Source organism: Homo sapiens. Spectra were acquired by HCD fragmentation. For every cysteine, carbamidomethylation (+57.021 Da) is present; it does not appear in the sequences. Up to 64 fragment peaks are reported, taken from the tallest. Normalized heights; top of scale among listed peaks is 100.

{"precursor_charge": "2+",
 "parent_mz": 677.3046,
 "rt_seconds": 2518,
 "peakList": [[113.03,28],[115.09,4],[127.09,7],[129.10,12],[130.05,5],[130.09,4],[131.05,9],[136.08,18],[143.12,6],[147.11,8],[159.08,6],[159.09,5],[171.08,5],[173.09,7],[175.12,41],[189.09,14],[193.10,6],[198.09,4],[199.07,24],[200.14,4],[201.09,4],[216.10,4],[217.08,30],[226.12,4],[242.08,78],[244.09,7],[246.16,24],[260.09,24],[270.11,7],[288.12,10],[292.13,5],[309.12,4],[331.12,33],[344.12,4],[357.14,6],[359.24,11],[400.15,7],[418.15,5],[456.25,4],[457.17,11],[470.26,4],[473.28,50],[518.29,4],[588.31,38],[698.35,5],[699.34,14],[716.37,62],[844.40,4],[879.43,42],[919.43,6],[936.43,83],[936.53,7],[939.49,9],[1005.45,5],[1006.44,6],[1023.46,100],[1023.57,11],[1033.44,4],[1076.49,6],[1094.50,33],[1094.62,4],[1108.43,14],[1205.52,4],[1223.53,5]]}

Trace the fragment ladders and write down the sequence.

With m/z 677.3046 and charge 2+, the precursor has a neutral mass of 1352.595 Da.

y series, read from the C-terminus, starting from water plus a proton (19.018):
y1 175.12: +156.10 = R
y2 246.16: +71.04 = A
y3 359.24: +113.08 = L/I
y4 473.28: +114.04 = N
y5 588.31: +115.03 = D
y6 716.37: +128.06 = Q
y7 879.43: +163.06 = Y
Last y ion to whole peptide (MH+): 474.17 = unidentified residues

The b-ion series, read from the N-terminus, with a start of 1.007 (one proton):
b1 131.05: +130.04 = S with the terminal +43.01
b2 260.09: +129.04 = E
b3 331.12: +71.03 = A
b4 418.15: +87.03 = S

Joining the ladders at b 418.15 and y 879.43: 57.03 = G

Matched to [Carbamyl]-SEASGYQDNIAR, 1352.596 Da calc. Telling L from I takes more than these masses.

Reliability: 99%
Labelled peaks: y1 (175.12), y2 (246.16), y3 (359.24), y4 (473.28), y5 (588.31), y6 (716.37), y7 (879.43), b1 (131.05), b2 (260.09), b3 (331.12), b4 (418.15), y6-NH3 (699.34), y8-NH3 (919.43), b2-H2O (242.08), b4-H2O (400.15), b5-H2O (457.17), internal AS (159.08), internal EA-CO (173.09), internal ASG-H2O (198.09), internal EA (201.09), internal ASG (216.10), internal QD (244.09), internal EAS-H2O (270.11), internal EAS (288.12), internal YQ (292.13), imm. Y (136.08)